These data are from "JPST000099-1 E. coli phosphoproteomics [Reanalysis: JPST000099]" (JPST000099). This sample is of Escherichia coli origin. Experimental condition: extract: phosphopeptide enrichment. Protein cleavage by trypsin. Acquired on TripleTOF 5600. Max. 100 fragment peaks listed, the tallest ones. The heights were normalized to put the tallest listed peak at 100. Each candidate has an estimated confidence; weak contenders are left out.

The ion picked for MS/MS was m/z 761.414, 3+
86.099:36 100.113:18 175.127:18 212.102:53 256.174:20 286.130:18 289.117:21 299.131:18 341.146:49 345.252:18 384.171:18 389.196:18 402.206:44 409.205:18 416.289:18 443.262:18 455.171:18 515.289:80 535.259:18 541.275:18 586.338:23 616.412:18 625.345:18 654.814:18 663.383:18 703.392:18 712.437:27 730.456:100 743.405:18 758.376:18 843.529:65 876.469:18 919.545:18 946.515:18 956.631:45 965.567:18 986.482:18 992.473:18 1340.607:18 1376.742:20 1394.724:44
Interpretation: (+28.03)-EMLIADGIDPNELLNSLAAVK(+28.03), probability 90%
PTMs: dimethylation on the N-terminus and dimethylation on K21; Intensity explained: 57%; Bonds covered: 12 of 20; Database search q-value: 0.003; Taxon: Escherichia coli; Precursor neutral mass: 2281.220 Da; Residues whose order the peaks leave open: E1-M2, D6-G7, I8-D9, P10-E12, S16-L17, A19-K21
Assignments: 345.25 -> y3; 416.29 -> y4; 616.41 -> y6; 730.46 -> y7; 843.53 -> y8; 956.63 -> y9; 289.12 -> b2; 402.21 -> b3; 515.29 -> b4; 586.34 -> b5; 758.38 -> b7; 986.48 -> b9; 712.44 -> y7-H2O; 212.10 -> internal PN; 341.15 -> internal PNE; 86.10 -> Imm-L/I